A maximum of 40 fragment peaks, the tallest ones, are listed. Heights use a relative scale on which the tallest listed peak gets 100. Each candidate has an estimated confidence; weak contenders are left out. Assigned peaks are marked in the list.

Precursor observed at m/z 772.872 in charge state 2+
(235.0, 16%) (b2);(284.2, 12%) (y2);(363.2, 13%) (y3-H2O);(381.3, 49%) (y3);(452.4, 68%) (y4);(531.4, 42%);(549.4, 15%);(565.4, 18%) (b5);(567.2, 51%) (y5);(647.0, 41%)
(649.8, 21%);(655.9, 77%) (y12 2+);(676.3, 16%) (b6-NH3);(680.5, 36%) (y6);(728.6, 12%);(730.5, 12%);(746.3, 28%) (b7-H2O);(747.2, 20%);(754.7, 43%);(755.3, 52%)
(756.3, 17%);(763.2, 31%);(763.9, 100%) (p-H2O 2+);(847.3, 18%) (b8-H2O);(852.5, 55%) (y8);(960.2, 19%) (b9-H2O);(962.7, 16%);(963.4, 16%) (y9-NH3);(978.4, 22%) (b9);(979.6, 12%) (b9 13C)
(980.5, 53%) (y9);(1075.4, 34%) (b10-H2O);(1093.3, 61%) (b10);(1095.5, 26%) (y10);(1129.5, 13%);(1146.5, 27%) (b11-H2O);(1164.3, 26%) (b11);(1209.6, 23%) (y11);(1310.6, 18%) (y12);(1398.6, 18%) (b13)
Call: AYTNDQATLDAPHK
Assignment confidence: confident, 99%
Molecular formula: C66H101N19O24
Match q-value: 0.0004
Protein: Glyceraldehyde-3-phosphate dehydrogenase (gap, A0A5D0WNV3)
Precursor neutral mass: 1543.729 Da
Residues the ladder does not order: A1-Y2, A7-T8

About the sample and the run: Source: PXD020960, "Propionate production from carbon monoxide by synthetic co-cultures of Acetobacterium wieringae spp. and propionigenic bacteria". Species in the dataset: Acetobacterium wieringae and Anaerotignum neopropionicum DSM 3847. Sample details: strain: Acetobacterium wieringae strain JM + Anaerotignum neopropionicum DSM 3847; material: cell pellet; treatment: carbon monoxide with 20 mM acetate; medium: basal medium with 1 mM formate, 0.1 g/L yeast extract, 20 mM acetate, CO/N2/CO2 (50:30:20) headspace; time: day 4; extract: SDS lysate, in-gel trypsin digest; fraction: gel slice 2. Proteolytic enzyme: trypsin. These are CID spectra acquired on LTQ Orbitrap. MS2 resolution: low (0.5 m/z tolerance).